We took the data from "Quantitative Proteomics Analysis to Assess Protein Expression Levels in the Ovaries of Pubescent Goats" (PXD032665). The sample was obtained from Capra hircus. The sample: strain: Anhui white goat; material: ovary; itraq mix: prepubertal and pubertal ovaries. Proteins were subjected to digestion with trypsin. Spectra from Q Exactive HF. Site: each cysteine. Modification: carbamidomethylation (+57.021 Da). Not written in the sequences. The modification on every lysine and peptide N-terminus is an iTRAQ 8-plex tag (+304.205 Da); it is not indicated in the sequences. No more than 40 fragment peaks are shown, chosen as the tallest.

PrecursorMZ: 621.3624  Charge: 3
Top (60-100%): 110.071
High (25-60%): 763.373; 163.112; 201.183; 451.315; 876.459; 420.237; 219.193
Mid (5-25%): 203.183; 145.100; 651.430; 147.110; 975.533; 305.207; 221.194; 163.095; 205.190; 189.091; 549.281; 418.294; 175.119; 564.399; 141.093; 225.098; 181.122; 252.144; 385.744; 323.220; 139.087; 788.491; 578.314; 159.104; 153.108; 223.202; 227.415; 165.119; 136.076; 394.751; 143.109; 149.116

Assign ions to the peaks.
mz,ion
110.071,imm H
763.373,b4
451.315,y1
876.459,b5
420.237,b1
651.430,y3
975.533,b6
549.281,b2
564.399,y2
225.098,internal HS
385.744,y4-18^2
788.491,y4
394.751,y4^2

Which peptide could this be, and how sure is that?
N[Deamidated]EVDLVVHSLK - firm

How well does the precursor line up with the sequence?
The calculated value is m/z 621.3663, and the resulting error is -6.3 ppm.